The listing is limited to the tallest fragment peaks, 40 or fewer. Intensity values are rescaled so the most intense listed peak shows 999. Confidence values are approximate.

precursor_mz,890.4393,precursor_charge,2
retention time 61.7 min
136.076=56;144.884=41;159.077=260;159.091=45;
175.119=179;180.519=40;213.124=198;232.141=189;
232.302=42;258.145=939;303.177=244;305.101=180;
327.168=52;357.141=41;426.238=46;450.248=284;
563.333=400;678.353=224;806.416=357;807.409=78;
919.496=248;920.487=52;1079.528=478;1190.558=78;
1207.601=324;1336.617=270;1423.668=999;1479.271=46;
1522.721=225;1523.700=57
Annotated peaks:
175.119	y1
232.141	y2
303.177	y3
450.248	y4
563.333	y5
678.353	y6
806.416	y7
919.496	y8
1079.528	y9
1207.601	y10
1336.617	y11
1423.668	y12
1522.721	y13
159.077	b2
258.145	b3
1190.558	y10-NH3
426.238	b5-H2O
Likeliest peptide: TGVVSEQC(cam)IQDLFAGR, firm, 99%
PTMs: carbamidomethylation on C8; Formula: C75H122N22O26S; Error: +1.1 ppm; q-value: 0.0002; Protein match: Glucose-methanol-choline oxidoreductase N-terminal domain-containing protein (SMACR_03818, A0A8S8ZLY7); Taxon: Sordaria macrospora; Neutral mass: 1778.864 Da; Order not fixed by the main ion series: T1-G2

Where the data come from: Organism(s): Sordaria macrospora. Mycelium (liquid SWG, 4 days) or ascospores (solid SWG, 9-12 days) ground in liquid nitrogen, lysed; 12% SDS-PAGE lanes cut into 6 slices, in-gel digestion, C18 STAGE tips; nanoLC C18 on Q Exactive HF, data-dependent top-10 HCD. Sample details: genotype: wild type; medium: SWG medium. The digestion used trypsin. The instrument in this experiment was Q Exactive HF; ions were fragmented by HCD.